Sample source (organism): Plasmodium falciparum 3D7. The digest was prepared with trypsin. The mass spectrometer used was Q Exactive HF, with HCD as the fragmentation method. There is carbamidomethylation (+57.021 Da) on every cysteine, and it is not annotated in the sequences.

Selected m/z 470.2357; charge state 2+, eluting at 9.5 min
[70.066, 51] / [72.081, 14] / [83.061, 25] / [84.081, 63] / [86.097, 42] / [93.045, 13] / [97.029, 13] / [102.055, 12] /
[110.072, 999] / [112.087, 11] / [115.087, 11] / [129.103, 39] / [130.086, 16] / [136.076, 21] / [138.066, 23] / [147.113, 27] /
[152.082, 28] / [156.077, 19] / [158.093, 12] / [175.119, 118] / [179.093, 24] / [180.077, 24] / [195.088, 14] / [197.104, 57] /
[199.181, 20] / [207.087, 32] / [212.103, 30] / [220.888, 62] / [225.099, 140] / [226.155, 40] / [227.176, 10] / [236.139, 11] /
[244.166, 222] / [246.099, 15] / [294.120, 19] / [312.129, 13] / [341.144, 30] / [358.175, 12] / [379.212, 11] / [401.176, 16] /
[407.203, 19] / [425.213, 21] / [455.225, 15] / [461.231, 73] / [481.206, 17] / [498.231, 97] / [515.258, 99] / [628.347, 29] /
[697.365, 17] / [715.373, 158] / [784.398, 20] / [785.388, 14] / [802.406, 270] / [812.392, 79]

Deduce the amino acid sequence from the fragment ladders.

The precursor has m/z 470.2357 and charge 2+, which gives a neutral mass of 938.457 Da.

y series | from C-terminus | start H2O + H+ (19.018):
y1 175.119: +156.101 = R
y ion 515.258: +340.139 = a gap that this step does not resolve
y ion 628.347: +113.089 = L/I
y ion 715.373: +87.026 = S
y ion 802.406: +87.033 = S
Final y -> MH+: 137.06 = H

b ladder from the N-terminus, baseline proton = 1.007:
b2 225.099: +224.092 = a gap that may be H + S (this step gives no order)
b3 312.129: +87.030 = S
b4 425.213: +113.084 = L/I

Putting the steps together: HSSL{340.139}R. This is not a full sequence. I and L are not distinguished.

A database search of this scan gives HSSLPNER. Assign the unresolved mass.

The gap of 340.139 is PNE, calculated 340.138.
Whole peptide: calculated 938.457 Da, measured 938.457.

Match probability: 0.99
Marked peaks: {"immonium H": 110.072, "y7": 802.406, "y6": 715.373, "b2": 225.099, "y1": 175.119, "y4": 515.258, "y4-NH3": 498.231, "precursor-H2O^2": 461.231, "a2": 197.104, "immonium P": 70.066, "immonium L/I": 86.097, "b2-H2O": 207.087, "internal PNE": 341.144, "internal PN": 212.103, "y5": 628.347, "b4": 425.213, "y7-H2O": 784.398, "b4-H2O": 407.203, "b3-H2O": 294.120, "y6-H2O": 697.365, "y3-NH3": 401.176, "b3": 312.129, "y1-NH3": 158.093, "immonium E": 102.055, "immonium R-NH3": 112.087}